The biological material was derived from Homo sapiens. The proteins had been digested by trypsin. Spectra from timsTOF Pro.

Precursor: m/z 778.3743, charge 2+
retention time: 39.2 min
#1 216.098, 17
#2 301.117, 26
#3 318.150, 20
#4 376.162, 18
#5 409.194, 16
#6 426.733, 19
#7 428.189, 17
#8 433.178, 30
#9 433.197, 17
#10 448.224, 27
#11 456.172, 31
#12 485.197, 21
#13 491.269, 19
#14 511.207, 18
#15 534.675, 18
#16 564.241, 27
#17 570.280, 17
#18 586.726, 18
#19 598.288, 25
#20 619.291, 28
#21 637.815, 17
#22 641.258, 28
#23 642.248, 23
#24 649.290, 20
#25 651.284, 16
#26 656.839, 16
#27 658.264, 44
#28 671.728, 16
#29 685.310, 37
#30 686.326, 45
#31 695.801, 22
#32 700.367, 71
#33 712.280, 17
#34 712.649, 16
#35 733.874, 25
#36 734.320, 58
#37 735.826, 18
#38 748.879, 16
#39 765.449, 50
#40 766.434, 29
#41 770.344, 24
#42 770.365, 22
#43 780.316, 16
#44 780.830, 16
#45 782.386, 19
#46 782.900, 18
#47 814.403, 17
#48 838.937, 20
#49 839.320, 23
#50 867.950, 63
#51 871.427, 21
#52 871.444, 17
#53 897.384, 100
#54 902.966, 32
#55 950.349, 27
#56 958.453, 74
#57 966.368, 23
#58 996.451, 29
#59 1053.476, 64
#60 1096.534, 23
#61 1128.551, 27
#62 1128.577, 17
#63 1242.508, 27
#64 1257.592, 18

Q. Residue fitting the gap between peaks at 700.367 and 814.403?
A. The gap comes to 114.036. The residue that fits is asparagine (N), residue mass 114.043.

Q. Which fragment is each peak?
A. b5 = 485.197 | b6 = 598.288 | b7 = 685.310 | y13++ = 686.326 | y6 = 700.367 | y7 = 814.403 | y8 = 871.427 | y9 = 958.453 | y11 = 1128.577 | y12 = 1257.592

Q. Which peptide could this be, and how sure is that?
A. SPNEGLSGNPADLER 99%